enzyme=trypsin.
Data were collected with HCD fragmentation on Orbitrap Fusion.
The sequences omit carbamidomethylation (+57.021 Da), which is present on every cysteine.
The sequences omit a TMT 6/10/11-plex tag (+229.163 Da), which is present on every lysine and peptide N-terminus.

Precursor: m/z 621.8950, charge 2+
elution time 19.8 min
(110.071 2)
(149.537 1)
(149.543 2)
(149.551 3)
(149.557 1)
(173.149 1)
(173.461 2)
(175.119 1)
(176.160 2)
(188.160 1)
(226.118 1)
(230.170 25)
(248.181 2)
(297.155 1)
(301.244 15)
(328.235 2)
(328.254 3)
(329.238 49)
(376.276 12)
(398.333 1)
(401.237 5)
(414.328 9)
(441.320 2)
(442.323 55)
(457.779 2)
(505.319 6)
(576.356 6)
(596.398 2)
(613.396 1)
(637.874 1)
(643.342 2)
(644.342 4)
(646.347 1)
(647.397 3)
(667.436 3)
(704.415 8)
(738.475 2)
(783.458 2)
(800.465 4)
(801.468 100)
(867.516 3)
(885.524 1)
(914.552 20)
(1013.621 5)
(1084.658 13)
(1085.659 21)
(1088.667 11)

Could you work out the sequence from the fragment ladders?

For precursor m/z 621.8950 and charge 2+: neutral mass 1241.775 Da.

Series: y; read from: C-terminus; start: water plus a proton (19.018):
y1 376.276: +357.258 = K(+229.16)
y2 505.319: +129.043 = E
y3 576.356: +71.037 = A
y4 647.397: +71.041 = A
y5 704.415: +57.018 = G
y6 801.468: +97.053 = P
y7 914.552: +113.084 = L/I
Step from the final y ion to the whole peptide (MH+): 328.23 = V with the terminal +229.16

From the N-terminus, the b series, with one proton (1.007) as its origin:
b1 329.238: +328.231 = V with the terminal +229.16
b2 442.323: +113.085 = L/I
b4 596.398: +154.075 = a gap (could be G + P, in either order)
b5 667.436: +71.038 = A
b6 738.475: +71.039 = A
b7 867.516: +129.041 = E
Last b -> MH+ - H2O (whole peptide): 357.26 = K(+229.16)

The peptide that matches is VIPGAAEK, with a calculated mass of 1241.775 Da. The ladders do not distinguish L from I.

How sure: confident, 99%
Peak assignments: 376.276 is y1 | 505.319 is y2 | 576.356 is y3 | 647.397 is y4 | 704.415 is y5 | 801.468 is y6 | 401.237 is y6^2 | 914.552 is y7 | 457.779 is y7^2 | 329.238 is b1 | 442.323 is b2 | 596.398 is b4 | 667.436 is b5 | 738.475 is b6 | 867.516 is b7 | 783.458 is y6-18 | 301.244 is a1 | 414.328 is a2 | 226.118 is internal PGA | 297.155 is internal PGAA | 230.170 is cleaved tag